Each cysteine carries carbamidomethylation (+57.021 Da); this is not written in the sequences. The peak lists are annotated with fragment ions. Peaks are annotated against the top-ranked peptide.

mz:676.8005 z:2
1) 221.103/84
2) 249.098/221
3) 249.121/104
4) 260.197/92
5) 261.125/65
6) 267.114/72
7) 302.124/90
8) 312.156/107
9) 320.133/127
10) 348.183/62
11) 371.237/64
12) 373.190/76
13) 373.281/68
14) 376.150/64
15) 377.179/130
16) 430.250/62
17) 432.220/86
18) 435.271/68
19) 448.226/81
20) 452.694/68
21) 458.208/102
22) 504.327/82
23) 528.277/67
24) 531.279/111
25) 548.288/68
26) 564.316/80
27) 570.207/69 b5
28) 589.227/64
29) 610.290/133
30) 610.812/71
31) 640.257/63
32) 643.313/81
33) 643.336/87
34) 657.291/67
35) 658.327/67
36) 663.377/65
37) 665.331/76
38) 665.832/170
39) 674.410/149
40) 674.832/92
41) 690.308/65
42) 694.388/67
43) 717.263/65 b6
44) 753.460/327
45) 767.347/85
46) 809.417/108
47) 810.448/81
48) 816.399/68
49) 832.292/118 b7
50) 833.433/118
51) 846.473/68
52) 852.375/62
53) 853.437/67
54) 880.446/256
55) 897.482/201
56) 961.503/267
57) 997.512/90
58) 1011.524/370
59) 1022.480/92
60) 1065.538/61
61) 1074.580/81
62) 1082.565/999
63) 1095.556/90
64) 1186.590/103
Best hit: HMDDAFDLFNK, good, 90%
Modified residues: none
Elemental formula: C60H85N15O19S
Theoretical neutral mass: 1351.5867 Da
Mass error: -0.2 ppm
Explained intensity: 3%
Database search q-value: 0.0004
Precursor neutral mass: 1351.586 Da
Residues whose order the peaks leave open: H1-A5, L8-K11

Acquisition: Source organism: Arabidopsis thaliana. The sample: extract: IgG bead affinity purification, in-gel tryptic digest. Digestion of the proteins employed trypsin. Mass spectrometer: maXis.